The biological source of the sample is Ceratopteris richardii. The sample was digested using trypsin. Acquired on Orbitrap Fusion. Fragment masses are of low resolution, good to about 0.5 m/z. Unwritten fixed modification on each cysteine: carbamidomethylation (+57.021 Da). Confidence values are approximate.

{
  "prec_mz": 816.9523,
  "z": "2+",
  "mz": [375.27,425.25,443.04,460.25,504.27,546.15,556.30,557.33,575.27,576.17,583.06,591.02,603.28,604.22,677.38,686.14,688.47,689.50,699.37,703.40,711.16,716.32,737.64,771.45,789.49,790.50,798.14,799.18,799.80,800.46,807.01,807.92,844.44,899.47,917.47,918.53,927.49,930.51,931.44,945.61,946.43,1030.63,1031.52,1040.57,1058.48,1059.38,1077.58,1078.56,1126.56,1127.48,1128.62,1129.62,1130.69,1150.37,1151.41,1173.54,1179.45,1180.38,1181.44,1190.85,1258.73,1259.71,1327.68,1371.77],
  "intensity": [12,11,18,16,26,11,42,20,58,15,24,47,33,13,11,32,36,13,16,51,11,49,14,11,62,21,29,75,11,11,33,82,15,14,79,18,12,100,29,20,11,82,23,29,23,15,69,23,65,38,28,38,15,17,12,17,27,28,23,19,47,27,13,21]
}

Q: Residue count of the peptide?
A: It has 14 residues.

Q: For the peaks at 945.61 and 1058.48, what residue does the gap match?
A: The gap is 112.87, which matches leucine or isoleucine (L/I), residue mass 113.08.

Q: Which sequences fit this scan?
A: NFIEVIQTLDTALR
Est. probability: 0.99

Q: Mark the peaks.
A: b3 at 375.27, y4 at 460.25, b4 at 504.27, y5 at 575.27, y5+i at 576.17, b5 at 603.28, b5+i at 604.22, y6 at 688.47, y6+i at 689.50, b6-17 at 699.37, b6 at 716.32, y7-18 at 771.45, y7 at 789.49, y7+i at 790.50, p-18(2+) at 807.92, b7 at 844.44, y8-18 at 899.47, y8 at 917.47, y8+i at 918.53, b8-18 at 927.49, b8 at 945.61, b8+i at 946.43, y9 at 1030.63, y9+i at 1031.52, b9-18 at 1040.57, b9 at 1058.48, b9+i at 1059.38, y10 at 1129.62, y10+i at 1130.69, b10 at 1173.54, y11 at 1258.73, y11+i at 1259.71, b12-18 at 1327.68, y12 at 1371.77

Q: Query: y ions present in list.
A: y4, y5, y6, y7, y8, y9, y10, y11 and y12.

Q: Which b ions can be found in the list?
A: b3, b4, b5, b6, b7, b8, b9 and b10.

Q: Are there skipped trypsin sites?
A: No.

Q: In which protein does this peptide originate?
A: glutathione transferase (KP509_23G046600, A0A8T2S000), residues 133 to 146.